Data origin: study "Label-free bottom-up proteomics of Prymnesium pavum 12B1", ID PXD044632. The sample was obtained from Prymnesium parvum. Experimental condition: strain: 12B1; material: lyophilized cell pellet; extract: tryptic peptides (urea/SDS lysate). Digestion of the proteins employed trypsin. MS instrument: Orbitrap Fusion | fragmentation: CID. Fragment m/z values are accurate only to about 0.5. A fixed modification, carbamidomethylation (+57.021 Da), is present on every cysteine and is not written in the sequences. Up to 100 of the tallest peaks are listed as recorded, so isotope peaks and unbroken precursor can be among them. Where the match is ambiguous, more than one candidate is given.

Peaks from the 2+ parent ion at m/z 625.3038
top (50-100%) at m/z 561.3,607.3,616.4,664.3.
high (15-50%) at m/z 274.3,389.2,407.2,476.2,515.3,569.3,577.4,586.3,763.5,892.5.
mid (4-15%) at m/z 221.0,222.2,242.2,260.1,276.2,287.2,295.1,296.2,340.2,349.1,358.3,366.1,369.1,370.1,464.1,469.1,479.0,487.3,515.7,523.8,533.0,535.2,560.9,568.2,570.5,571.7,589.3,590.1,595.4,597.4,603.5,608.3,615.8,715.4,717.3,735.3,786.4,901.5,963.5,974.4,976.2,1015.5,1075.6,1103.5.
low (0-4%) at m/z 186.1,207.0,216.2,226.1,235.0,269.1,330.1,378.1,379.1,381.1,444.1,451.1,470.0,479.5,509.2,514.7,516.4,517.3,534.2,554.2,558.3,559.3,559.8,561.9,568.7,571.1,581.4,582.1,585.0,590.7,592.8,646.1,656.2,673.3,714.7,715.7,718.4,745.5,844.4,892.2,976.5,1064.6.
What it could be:
#1 ANTAEVSTSDVR | 99%
Calculated mass: 1248.5946 Da
Error: -1.2 ppm
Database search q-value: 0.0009
Protein match: Uncharacterized protein (AB1Y20_008974, A0AB34K2I1)
Organism: Prymnesium parvum
Neutral mass: 1248.593 Da
Order not shown by the fragments: A1-N2
Labelled peaks: {"274.3": "y2", "389.2": "y3", "476.2": "y4", "577.4": "y5", "664.3": "y6", "763.5": "y7", "892.5": "y8", "963.5": "y9", "1064.6": "y10", "186.1": "b2", "287.2": "b3", "358.3": "b4", "487.3": "b5", "586.3": "b6", "673.3": "b7", "976.5": "b10", "1075.6": "b11", "745.5": "y7-H2O", "340.2": "b4-H2O", "469.1": "b5-H2O", "568.2": "b6-H2O", "569.3": "b6-NH3", "844.4": "b9-NH3", "616.4": "prec-H2O^2+", "470.0": "b5-H2O iso1"}